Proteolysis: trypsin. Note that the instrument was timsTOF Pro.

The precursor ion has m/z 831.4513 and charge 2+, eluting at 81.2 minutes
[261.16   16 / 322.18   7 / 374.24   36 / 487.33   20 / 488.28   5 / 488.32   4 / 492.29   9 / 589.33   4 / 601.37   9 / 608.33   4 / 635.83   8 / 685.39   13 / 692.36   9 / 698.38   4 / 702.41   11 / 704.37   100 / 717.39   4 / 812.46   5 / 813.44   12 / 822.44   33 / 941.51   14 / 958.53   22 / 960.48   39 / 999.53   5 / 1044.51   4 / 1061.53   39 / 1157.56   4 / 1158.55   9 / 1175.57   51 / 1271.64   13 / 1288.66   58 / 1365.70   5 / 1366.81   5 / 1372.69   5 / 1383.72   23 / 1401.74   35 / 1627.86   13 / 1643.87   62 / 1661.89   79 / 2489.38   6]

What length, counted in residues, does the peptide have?
Residue count: 14.

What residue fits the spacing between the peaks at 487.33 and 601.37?
The spacing comes out at 114.04. That corresponds to asparagine (N), residue mass 114.04.

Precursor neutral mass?
Subtract 1.00728 from the m/z and multiply the result by 2: 1660.888 Da.

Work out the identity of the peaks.
* 261.16 = b2
* 322.18 = y2
* 374.24 = b3
* 487.33 = b4
* 492.29 = y4
* 601.37 = b5
* 635.83 = y11-H2O(2+)
* 685.39 = b6-NH3
* 692.36 = y12-H2O(2+)
* 702.41 = b6
* 704.37 = y6
* 812.46 = b7-H2O
* 813.44 = b7-NH3
* 822.44 = parent-H2O(2+)
* 941.51 = b8-NH3
* 958.53 = b8
* 960.48 = y8
* 1044.51 = y9-NH3
* 1061.53 = y9
* 1157.56 = y10-H2O
* 1158.55 = y10-NH3
* 1175.57 = y10
* 1271.64 = y11-NH3
* 1288.66 = y11
* 1383.72 = y12-H2O
* 1401.74 = y12
* 1661.89 = parent

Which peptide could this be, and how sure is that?
- FLILNTQQPDGLFR (very strong, 99%)